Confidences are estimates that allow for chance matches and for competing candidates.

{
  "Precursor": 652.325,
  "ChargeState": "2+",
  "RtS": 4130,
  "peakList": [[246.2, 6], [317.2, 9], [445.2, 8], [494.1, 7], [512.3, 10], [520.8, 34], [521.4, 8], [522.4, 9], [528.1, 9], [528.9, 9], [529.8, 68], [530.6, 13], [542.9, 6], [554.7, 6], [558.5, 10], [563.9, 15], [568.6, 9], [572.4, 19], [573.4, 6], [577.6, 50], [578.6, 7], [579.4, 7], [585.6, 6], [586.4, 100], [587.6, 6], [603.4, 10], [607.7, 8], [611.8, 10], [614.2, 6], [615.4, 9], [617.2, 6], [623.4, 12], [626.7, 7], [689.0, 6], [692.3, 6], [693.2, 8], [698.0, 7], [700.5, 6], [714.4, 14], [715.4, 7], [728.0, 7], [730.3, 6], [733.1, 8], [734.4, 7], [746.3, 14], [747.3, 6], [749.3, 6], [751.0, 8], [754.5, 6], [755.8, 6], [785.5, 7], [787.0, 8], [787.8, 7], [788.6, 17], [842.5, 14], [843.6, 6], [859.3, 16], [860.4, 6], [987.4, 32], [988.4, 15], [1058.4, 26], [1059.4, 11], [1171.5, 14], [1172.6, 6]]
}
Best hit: DMSQGARLQALN 99%
Modifications: none | Chemical formula: C52H90N18O19S | Calculated mass: 1302.6350 Da | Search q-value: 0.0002 | Protein's organism: Schizosaccharomyces pombe
Explained peaks:
m/z 586.4: b11++
m/z 529.8: y10++ or b10++
m/z 520.8: b10-H2O++ or y10-H2O++
m/z 987.4: b9+
m/z 1058.4: b10+
m/z 859.3: b8+
m/z 988.4: b9+ 13C
m/z 714.4: y6+
m/z 1171.5: b11+
m/z 842.5: y8+
m/z 746.3: b7+
m/z 1059.4: b10+ 13C
m/z 317.2: y3+
m/z 445.2: y4+
m/z 715.4: y6+ 13C
m/z 785.5: y7+
m/z 246.2: y2+
m/z 1172.6: b11+ 13C
m/z 843.6: y8+ 13C
m/z 860.4: b8+ 13C
m/z 747.3: b7+ 13C

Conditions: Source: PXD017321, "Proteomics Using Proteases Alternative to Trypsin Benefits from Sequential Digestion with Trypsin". Sample origin: Schizosaccharomyces pombe OY26. Sample details: strain: oy26; material: whole cell lysate; extract: in-gel digest with AspN. enzyme=Asp-N. Fragmentation was carried out by CID, with LTQ Orbitrap Elite as the instrument. Fragment masses are of low resolution, good to about 0.5 m/z.